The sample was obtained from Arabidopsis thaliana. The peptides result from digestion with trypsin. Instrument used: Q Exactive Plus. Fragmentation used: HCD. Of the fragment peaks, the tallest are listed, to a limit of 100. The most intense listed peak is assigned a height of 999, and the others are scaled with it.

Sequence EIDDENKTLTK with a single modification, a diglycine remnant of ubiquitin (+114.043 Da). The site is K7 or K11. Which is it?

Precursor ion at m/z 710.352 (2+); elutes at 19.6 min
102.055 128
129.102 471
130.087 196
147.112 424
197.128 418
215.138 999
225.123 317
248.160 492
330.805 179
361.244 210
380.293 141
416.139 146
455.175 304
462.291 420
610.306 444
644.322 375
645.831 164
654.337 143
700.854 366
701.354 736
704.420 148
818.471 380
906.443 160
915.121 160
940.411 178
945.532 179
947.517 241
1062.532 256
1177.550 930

On the basis of y1 at 147.112, y2 at 248.160 and y4 at 462.291, the site that fits is K7, not K11. The modification is on K7: EIDDENK(gg)TLTK.

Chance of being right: 0.99
Peaks accounted for: a1 102.055, y1-18 129.102, y1-17 130.087, y1 147.112, a2 215.138, b2-18 225.123, y2 248.160, y3 361.244, b4-18 455.175, y4 462.291, y10^2 645.831, precursor-18^2 701.354, y5 704.420, y6 818.471, b7-18 940.411, y7 947.517, y8 1062.532, y9 1177.550